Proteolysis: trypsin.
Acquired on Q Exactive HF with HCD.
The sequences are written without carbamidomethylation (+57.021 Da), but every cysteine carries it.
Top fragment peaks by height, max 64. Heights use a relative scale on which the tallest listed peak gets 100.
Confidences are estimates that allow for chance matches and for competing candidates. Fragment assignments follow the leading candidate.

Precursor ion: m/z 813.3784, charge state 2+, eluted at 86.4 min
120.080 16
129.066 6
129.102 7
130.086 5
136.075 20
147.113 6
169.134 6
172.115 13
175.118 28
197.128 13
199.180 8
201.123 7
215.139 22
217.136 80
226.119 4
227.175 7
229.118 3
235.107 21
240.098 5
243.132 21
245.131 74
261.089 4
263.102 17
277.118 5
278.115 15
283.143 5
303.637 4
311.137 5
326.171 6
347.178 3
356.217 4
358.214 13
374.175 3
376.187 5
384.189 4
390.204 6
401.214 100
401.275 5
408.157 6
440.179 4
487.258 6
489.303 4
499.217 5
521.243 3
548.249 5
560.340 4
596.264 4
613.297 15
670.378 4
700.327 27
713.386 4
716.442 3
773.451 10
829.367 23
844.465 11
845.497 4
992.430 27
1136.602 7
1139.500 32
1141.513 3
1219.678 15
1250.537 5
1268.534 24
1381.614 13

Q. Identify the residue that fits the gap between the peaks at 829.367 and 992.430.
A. With a residue mass of 163.063, tyrosine (Y) matches the gap of 163.063.

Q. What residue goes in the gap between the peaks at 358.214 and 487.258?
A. For a gap of 129.044, the match is glutamate (E), with residue mass 129.043.

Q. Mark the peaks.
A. [(175.12, "y1"), (401.21, "y3"), (613.30, "y5"), (700.33, "y6"), (829.37, "y7"), (992.43, "y8"), (1139.50, "y9"), (1268.53, "y10"), (1381.61, "y11"), (245.13, "b2"), (358.21, "b3"), (487.26, "b4"), (384.19, "y3-NH3"), (499.22, "y4-NH3"), (596.26, "y5-NH3"), (1250.54, "y10-H2O"), (217.14, "a2"), (199.18, "int(LI-CO)"), (215.14, "int(IE-CO)"), (227.18, "int(LI)"), (243.13, "int(IE)"), (277.12, "int(EF)"), (283.14, "int(FY-CO)"), (311.14, "int(FY)"), (356.22, "int(LIE)"), (390.20, "int(IEF)"), (440.18, "int(EFY)"), (120.08, "imm F"), (136.08, "imm Y")]

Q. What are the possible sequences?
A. MLIEFYESPDPER
Match probability: 99%

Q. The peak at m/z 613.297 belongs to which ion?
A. The peak at m/z 613.297 is assigned to y5, which represents the last 5 residues (PDPER), charge 1+.